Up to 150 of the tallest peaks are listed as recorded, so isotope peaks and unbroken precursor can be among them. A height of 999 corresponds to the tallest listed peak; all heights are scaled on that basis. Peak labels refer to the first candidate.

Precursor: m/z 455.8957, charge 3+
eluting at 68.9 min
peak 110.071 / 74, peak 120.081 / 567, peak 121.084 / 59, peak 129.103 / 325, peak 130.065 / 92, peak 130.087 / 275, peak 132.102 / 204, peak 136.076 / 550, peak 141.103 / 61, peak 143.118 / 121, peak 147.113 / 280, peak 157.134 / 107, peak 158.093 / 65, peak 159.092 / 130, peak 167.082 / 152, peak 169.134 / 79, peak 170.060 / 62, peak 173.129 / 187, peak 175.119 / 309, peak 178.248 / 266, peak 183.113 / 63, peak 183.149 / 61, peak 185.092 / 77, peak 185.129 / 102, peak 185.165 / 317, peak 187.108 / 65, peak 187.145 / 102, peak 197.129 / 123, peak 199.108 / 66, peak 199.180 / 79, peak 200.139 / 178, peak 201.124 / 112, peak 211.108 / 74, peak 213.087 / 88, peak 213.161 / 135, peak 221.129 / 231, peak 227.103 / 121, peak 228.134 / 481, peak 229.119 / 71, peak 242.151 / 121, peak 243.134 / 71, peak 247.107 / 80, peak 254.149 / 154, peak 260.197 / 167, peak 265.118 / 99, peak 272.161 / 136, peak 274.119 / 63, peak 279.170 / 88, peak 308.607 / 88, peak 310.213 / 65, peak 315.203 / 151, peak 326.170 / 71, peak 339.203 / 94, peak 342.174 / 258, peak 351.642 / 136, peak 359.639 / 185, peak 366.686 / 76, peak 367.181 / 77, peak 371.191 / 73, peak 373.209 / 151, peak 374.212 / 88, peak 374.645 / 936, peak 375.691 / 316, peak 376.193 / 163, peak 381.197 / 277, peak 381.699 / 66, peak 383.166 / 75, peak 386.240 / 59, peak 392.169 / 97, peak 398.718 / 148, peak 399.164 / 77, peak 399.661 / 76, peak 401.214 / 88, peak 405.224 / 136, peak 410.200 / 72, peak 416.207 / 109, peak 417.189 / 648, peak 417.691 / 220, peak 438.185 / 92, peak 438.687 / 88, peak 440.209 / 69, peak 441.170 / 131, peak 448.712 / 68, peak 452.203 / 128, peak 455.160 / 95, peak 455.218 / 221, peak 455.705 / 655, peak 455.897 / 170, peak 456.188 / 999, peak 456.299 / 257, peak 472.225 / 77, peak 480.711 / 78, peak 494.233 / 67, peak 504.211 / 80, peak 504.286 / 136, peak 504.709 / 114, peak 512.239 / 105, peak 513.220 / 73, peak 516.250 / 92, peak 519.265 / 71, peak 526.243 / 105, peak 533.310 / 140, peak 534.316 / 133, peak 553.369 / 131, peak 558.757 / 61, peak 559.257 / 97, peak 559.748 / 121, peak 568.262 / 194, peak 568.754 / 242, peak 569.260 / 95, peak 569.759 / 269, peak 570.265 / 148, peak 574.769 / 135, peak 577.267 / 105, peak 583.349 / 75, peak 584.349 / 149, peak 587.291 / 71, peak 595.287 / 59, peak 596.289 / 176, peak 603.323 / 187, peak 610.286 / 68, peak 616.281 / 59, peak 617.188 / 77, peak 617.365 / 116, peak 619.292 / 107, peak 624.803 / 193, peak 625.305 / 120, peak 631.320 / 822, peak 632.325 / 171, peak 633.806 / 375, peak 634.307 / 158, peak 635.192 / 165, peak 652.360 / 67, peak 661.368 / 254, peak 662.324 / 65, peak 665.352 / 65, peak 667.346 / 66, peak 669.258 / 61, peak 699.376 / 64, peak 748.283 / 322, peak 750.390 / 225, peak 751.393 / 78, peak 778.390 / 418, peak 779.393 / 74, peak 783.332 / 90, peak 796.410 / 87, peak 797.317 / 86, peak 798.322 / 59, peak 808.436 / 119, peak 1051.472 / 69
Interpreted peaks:
y1	147.113
y3	315.203
y4	386.240
y5	533.310
y7	783.332
y7++	392.169
y8++	448.712
y10++	577.267
y11++	633.806
b2	213.161
b5	583.349
b9	1051.472
y1-H2O	129.103
y1-NH3	130.087
y2-H2O	200.139
y2-NH3	201.124
y6-NH3	669.258
y7-H2O++	383.166
y8-NH3++	440.209
y10-H2O++	568.262
y10-NH3++	568.754
y11-H2O++	624.803
a2	185.165
p+++	455.897
immonium F	120.081
immonium F iso1	121.084
y10-NH3++ iso1	569.260
y11-H2O++ iso1	625.305
y11++ iso1	634.307
Proposed sequence: VLQELPDFAPAK, carrying a calcium ion in place of two protons (+37.947 Da) at an undetermined site
Probability: 0.90
Competing matches: -
Measured neutral mass: 1364.665 Da

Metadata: The sample originates from Moorella thermoacetica ATCC 39073. Recorded for this sample: strain: ATCC 39073. Proteolysis was carried out with trypsin. Instrument: Orbitrap Fusion Lumos (fragmentation by HCD).